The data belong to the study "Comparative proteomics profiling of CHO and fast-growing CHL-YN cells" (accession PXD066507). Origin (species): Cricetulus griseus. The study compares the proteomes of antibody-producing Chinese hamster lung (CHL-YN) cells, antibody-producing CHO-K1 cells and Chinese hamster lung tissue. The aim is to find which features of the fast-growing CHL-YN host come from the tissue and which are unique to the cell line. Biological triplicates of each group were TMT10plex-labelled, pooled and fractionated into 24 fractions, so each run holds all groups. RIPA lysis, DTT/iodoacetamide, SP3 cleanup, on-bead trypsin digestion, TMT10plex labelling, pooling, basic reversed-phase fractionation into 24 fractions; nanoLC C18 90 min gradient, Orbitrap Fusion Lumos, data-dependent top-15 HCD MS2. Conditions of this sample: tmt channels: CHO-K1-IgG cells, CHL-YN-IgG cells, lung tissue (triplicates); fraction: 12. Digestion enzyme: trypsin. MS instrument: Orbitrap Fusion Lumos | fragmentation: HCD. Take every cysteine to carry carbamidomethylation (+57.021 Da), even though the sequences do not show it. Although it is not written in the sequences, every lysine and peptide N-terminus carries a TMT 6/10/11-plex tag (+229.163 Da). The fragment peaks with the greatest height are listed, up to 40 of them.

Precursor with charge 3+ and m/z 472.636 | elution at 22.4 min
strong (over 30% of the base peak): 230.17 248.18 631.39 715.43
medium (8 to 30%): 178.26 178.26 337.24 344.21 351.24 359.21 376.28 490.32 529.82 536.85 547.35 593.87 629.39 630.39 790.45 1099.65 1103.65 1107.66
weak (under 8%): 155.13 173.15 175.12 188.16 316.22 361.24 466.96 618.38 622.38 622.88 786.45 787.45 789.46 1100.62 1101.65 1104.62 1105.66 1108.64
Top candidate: NKPQGGK
Probability: 99%
Not ruled out: none
Elemental formula: C54[13C]12H113N14[15N]3O16 | Monoisotopic mass: 1414.8865 Da | Matched intensity: 39% | Backbone bonds with an ion: 5 of 6 | Neutral mass: 1414.886 Da
What each peak is:
cleaved tag 230.17
y5 715.43
y3 490.32
y1 376.28
b1 344.21
b2²⁺ 351.24
y6²⁺ 536.85
y4 618.38
precursor-NH3³⁺ 466.96
a1 316.22